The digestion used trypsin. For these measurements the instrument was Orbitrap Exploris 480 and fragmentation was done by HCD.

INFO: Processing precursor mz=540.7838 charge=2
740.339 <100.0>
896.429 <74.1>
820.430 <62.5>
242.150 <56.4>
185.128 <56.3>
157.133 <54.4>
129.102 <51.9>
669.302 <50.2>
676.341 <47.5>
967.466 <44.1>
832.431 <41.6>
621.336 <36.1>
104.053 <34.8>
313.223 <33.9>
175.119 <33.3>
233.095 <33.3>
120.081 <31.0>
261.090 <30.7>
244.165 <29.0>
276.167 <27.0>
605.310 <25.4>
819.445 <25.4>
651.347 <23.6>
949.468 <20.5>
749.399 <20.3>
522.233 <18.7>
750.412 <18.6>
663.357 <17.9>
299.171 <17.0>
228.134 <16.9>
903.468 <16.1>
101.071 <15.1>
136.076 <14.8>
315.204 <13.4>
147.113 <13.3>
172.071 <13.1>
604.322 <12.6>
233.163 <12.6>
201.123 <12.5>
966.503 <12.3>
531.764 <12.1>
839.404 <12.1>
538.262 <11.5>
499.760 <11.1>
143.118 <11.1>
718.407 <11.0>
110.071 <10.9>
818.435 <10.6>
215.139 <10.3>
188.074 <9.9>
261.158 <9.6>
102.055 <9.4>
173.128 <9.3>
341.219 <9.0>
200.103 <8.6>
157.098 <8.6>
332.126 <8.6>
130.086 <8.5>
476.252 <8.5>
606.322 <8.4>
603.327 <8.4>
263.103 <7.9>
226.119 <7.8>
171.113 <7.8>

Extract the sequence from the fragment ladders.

The 2+ precursor ion, m/z 540.7838, has neutral mass 1079.553 Da.

y-ion series, C-terminus onward, starting at 19.018 (water plus a proton):
y1 175.119: +156.101 = R
y 522.233: +347.114 = an unread stretch
y 669.302: +147.069 = F
y 740.339: +71.037 = A
y 839.404: +99.065 = V
y 896.429: +57.025 = G
y 967.466: +71.037 = A
Interval from the last y ion to the full peptide (MH+): 113.09 = L/I

Starting from a proton (1.007), the b series reads from the N-terminus:
b2 185.128: +184.121 = maybe A + L/I; order not shown
b3 242.150: +57.022 = G
b4 341.219: +99.069 = V

That gives LAGVAF[347.114]R; these steps do not settle the rest. L stands for leucine or isoleucine, which have the same mass.

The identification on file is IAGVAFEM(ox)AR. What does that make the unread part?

EM(ox)A accounts for the 347.114 gap (calc. 347.115).
Its calculated mass is 1079.543 Da, and the precursor gives 1079.553.

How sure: 0.90
Ions assigned: 175.119 y1+, 522.233 y4+, 669.302 y5+, 740.339 y6+, 839.404 y7+, 896.429 y8+, 967.466 y9+, 185.128 b2+, 242.150 b3+, 341.219 b4+, 676.341 y6-CH4SO+, 832.431 y8-CH4SO+, 903.468 y9-CH4SO+, 157.133 a2+, 313.223 a4+, 129.102 GV-CO internal, 143.118 VA-CO internal, 157.098 GV internal, 171.113 VA internal, 228.134 AGV internal, 299.171 AGVA internal, 102.055 imm E, 104.053 imm M, 120.081 imm F
Probably mixed in: MEAQGFLER, charge 2, m/z 540.76; its peaks: 261.090 b2+, 332.126 b3+, 621.336 y5+, 820.430 y7+, 949.468 y8+